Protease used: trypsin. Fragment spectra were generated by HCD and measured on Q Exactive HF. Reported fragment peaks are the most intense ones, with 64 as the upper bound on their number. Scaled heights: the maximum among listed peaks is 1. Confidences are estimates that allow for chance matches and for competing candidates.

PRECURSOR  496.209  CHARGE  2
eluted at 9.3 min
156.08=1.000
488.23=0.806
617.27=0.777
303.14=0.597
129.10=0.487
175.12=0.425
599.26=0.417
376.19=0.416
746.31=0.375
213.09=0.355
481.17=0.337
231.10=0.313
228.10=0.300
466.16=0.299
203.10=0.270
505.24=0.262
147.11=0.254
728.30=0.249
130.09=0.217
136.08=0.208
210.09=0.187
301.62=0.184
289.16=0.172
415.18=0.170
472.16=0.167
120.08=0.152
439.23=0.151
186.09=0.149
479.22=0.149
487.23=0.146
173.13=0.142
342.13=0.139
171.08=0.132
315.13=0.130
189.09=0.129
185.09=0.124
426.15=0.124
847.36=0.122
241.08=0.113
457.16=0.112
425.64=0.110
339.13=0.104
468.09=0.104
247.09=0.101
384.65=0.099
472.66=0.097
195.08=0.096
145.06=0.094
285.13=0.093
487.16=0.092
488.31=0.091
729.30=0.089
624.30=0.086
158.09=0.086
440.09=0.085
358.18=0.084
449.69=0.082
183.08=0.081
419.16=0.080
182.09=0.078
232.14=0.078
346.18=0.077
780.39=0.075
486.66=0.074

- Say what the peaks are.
  156.08: y1 +H, 303.14: y2 +F, 488.23: y4 +GQ, 617.27: y5 +E, 746.31: y6 +E, 847.36: y7 +T, 145.06: b2 +GS, 285.13: y2-H2O, 599.26: y5-H2O, 728.30: y6-H2O, 415.18: y7-H2O^2, 228.10: b3-H2O, 315.13: int EGQ, 120.08: immonium F

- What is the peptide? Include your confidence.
  GSTEEGQFH
Confidence: 99%

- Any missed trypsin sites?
  There are none.

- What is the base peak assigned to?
  For m/z 156.08, the assignment is y1: the last residue (H), charge 1+.

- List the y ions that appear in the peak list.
  y1, y2, y4, y5, y6 and y7.

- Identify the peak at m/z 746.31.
  m/z 746.31 represents y6, namely the last 6 residues (EEGQFH), charge 1+.